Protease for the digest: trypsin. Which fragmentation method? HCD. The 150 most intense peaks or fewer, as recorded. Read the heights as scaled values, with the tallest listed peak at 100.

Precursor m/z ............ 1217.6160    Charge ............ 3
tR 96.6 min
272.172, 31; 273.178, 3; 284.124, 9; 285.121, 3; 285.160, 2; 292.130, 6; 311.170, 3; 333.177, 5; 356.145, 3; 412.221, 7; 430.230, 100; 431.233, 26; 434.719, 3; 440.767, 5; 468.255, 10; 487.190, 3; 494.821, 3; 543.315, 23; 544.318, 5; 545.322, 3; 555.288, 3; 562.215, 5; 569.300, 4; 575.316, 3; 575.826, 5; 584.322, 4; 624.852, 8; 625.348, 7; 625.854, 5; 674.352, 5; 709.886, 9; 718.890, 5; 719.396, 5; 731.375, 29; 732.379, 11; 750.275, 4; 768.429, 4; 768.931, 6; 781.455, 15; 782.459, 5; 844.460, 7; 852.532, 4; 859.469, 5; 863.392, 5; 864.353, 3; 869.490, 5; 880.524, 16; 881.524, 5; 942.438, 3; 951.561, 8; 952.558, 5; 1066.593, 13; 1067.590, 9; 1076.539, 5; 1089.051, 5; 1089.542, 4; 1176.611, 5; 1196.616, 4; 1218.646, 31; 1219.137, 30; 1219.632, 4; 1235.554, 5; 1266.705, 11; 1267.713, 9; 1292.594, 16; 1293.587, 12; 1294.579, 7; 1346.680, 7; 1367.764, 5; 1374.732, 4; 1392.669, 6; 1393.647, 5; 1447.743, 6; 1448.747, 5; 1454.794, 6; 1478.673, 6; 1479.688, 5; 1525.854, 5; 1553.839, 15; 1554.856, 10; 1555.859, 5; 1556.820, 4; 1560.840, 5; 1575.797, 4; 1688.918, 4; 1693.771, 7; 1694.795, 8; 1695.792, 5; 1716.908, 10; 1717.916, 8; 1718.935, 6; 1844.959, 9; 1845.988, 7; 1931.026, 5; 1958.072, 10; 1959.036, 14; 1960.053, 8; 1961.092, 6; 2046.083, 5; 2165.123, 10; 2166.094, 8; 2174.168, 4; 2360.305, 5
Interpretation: RVPDSLIVADTVTSVYQISQSVGC[Carbamidomethyl]C[Carbamidomethyl]AIGMIPDAK [confident, 99%]
Modifications: carbamidomethylation on C24 and carbamidomethylation on C25; Calculated monoisotopic mass: 3649.8154 Da; Precursor error: +3.0 ppm; Bond coverage: 23 of 33; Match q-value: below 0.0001
Marked peaks: int. PDA (284.124), int. YQ (292.130), y3 (333.177), y4-H2O (412.221), y4 (430.230), y4 isotope (431.233), b8^2 (440.767), b4 (468.255), y5 (543.315), y5 isotope (544.318), y5 2nd isotope (545.322), b5 (555.288), b11-H2O^2 (575.316), b11^2 (584.322), b12-H2O^2 (624.852), b12-H2O^2 isotope (625.348), b12-H2O^2 2nd isotope (625.854), y6 (674.352), b14-H2O^2 (718.890), b14-H2O^2 isotope (719.396), y7 (731.375), y7 isotope (732.379), b15-H2O^2 (768.429), b15-H2O^2 isotope (768.931), b7 (781.455), b7 isotope (782.459), y8 (844.460), a8 (852.532), b8 (880.524), b8 isotope (881.524), b9 (951.561), b9 isotope (952.558), b10 (1066.593), b10 isotope (1067.590), y11 (1235.554), b12 (1266.705), b12 isotope (1267.713), y12 (1292.594), y12 isotope (1293.587), y12 2nd isotope (1294.579), b13 (1367.764), b14 (1454.794), y14 (1478.673), y14 isotope (1479.688), a15 (1525.854), b15 (1553.839), a16 (1688.918), y16 (1693.771), b16 (1716.908), b16 isotope (1717.916), b17 (1844.959), b18 (1958.072)